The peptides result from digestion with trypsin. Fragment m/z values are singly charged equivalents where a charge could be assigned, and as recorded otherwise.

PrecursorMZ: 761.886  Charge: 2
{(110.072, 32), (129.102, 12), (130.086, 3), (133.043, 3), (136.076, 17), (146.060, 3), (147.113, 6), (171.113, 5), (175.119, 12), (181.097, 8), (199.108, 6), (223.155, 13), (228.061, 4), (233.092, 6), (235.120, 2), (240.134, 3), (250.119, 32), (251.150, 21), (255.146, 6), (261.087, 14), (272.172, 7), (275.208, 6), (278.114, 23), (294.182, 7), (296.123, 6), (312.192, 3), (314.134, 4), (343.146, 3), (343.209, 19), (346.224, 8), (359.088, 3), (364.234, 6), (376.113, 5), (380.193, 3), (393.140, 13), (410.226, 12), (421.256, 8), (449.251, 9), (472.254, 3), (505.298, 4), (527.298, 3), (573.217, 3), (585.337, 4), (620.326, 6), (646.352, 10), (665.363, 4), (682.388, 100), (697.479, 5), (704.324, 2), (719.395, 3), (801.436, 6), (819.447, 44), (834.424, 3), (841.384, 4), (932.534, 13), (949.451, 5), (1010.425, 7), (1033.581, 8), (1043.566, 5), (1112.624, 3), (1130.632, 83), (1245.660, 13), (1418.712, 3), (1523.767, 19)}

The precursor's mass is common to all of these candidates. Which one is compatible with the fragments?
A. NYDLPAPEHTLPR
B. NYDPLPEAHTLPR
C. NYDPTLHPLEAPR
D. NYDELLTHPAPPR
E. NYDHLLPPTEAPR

Answer: C

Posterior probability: 0.99
Labelled peaks:
* 175.119 = y(1) +R
* 272.172 = y(2) +P
* 343.209 = y(3) +A
* 472.254 = y(4) +E
* 585.337 = y(5) +L
* 682.388 = y(6) +P
* 819.447 = y(7) +H
* 410.226 = y(7)++
* 932.534 = y(8) +L
* 1033.581 = y(9) +T
* 1130.632 = y(10) +P
* 1245.660 = y(11) +D
* 278.114 = b(2) +NY
* 393.140 = b(3) +D
* 704.324 = b(6) +PTL
* 841.384 = b(7) +H
* 255.146 = y(2)-NH3
* 665.363 = y(6)-NH3
* 801.436 = y(7)-H2O
* 1112.624 = y(10)-H2O
* 261.087 = b(2)-NH3
* 376.113 = b(3)-NH3
* 250.119 = a(2)
* 171.113 = internal PT-CO
* 181.097 = internal PT-H2O
* 199.108 = internal PT
* 223.155 = internal LH-CO
* 235.120 = internal HP
* 251.150 = internal LH
* 294.182 = internal PTL-H2O
* 296.123 = internal DPT-H2O
* 312.192 = internal PTL
* 314.134 = internal DPT
* 449.251 = internal PTLH
* 110.072 = H immonium
* 136.076 = Y immonium